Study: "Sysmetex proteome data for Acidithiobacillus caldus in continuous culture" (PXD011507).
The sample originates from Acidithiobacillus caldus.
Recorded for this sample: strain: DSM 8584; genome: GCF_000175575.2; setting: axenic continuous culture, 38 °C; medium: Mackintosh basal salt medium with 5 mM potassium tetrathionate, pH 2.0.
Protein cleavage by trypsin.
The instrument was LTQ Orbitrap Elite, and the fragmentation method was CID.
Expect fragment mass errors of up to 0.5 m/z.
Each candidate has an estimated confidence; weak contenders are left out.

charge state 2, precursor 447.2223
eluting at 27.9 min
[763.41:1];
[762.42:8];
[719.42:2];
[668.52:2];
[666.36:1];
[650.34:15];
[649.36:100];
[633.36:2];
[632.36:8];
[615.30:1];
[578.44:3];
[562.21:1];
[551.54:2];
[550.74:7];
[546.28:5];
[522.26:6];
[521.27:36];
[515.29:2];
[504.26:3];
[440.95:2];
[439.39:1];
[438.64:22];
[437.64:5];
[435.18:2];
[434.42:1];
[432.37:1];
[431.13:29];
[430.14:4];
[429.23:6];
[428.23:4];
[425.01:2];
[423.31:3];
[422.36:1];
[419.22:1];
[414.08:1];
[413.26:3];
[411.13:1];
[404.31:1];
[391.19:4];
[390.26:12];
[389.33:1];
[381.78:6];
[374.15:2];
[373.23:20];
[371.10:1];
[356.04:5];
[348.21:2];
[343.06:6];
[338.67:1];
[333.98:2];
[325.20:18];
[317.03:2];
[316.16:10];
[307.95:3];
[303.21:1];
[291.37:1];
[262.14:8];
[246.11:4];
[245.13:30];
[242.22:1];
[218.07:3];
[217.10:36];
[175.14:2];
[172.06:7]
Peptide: MIQMQSR
Probability correct: 99%
Modified residues: none
Formula: C35H64N12O11S2
Calculated mass: 892.4259 Da
Precursor mass error: +4.6 ppm
Cleavages seen: 6 of 6
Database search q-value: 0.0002
Species: Acidithiobacillus caldus
Precursor neutral mass: 892.430 Da
Order not fixed by the main ion series: none
Ion assignments:
y1+	175.14
a2+	217.10
b2+	245.13
y2+	262.14
y5-H2O++	316.16
y5++	325.20
b3+	373.23
b3+ iso1	374.15
y6++	381.78
y3+	390.26
y3+ iso1	391.19
y4+	521.27
y4+ iso1	522.26
y5+	649.36
y5+ iso1	650.34
y6+	762.42
y6+ iso1	763.41